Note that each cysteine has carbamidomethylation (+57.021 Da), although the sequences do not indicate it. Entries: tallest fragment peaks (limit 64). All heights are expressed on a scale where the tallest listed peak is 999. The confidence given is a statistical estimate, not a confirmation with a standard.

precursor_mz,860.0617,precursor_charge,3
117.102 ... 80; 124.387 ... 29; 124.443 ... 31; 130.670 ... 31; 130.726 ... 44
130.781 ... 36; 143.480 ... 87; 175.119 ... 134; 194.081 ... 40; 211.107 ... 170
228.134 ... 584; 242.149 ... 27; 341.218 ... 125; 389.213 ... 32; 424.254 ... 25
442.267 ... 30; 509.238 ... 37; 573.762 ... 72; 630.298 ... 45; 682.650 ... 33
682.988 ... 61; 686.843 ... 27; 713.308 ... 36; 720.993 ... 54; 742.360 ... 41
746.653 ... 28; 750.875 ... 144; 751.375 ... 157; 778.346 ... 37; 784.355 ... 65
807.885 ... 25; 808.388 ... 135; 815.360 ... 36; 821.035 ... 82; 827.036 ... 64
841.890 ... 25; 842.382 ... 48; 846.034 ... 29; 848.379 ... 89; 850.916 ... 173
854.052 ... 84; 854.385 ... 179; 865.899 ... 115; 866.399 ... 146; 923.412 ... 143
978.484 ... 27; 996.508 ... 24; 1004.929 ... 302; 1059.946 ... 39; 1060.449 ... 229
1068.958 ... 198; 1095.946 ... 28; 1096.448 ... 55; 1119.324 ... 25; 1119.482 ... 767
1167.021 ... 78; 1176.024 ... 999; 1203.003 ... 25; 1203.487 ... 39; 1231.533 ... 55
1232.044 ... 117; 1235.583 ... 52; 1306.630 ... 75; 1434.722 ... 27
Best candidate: VQLTQM(+31.99)DDDQLLENEQEARDR - 90%
Precursor mass error: +0.8 ppm
Matched intensity: 79%
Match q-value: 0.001
Protein match: Condensin complex subunit 1 (dpy-28, Q9U2M1)
Residues: 653-673
Measured neutral mass: 2577.163 Da
Order not shown by the fragments: N14-D20
Identified fragments: y19²⁺ (1176.024) | y18²⁺ (1119.482) | b2 (228.134) | y16²⁺ (1004.929) | y17-NH3²⁺ (1060.449) | y17²⁺ (1068.958) | p-NH3³⁺ (854.385) | b2-NH3 (211.107) | y12²⁺+i (751.375) | y14²⁺+i (866.399) | y12²⁺ (750.875) | y15²⁺ (923.412) | y13²⁺ (808.388) | y1 (175.119) | b3 (341.218) | y20-NH3²⁺+i (1232.044) | y14²⁺ (865.899) | b7 (848.379) | p-H2O³⁺ (854.052) | y19-H2O²⁺ (1167.021) | y9²⁺ (573.762) | y19³⁺ (784.355) | y20³⁺ (827.036) | y20-NH3²⁺ (1231.533) | y10²⁺ (630.298) | y12-NH3²⁺ (742.360) | y17-H2O²⁺ (1059.946) | y8²⁺ (509.238) | b4 (442.267) | y18³⁺ (746.653) | internal-QL (242.149) | y11²⁺ (686.843) | b4-H2O (424.254)

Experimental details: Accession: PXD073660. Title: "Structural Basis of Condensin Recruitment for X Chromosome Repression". Organism of origin: Caenorhabditis elegans. Experimental condition: treatment: BS3 cross-linking; dose: 0.5 mM BS3; extract: in-gel trypsin digest of cross-linked bands. Digestion of the proteins employed trypsin. The mass spectrometer used for acquisition was Orbitrap Ascend.